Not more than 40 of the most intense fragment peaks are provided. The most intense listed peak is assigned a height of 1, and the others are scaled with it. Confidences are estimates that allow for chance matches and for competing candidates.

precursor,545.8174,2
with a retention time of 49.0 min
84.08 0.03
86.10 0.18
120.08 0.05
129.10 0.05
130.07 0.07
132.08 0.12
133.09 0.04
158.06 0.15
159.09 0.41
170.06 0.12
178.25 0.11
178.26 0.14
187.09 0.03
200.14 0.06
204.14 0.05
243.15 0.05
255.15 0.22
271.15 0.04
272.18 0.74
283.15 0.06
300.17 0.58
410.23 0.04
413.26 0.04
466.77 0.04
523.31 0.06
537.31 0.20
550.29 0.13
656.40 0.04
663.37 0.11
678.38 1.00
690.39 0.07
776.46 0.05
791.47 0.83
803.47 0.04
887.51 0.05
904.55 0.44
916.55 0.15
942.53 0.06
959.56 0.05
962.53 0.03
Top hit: WLIPLLEGK + a sodium ion in place of a proton (+21.982 Da) (site open) 0.90
Taxon: Homo sapiens; Precursor neutral mass: 1089.620 Da
Matched peaks:
678.38,y6
791.47,y7
272.18,a2
300.17,b2
904.55,y8
159.09,immonium W
537.31,p-NH3++
86.10,immonium L/I
204.14,y2
129.10,y1-H2O
887.51,b7
413.26,b3
84.08,immonium K-NH3

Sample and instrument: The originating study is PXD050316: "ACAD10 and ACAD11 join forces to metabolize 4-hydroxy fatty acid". The sample is from Homo sapiens. The sample: material: cell lysate affinity pull-down; extract: anti-HA pull-down. The digestion used trypsin. Instrument used: Orbitrap Fusion Lumos. Fragmentation used: HCD.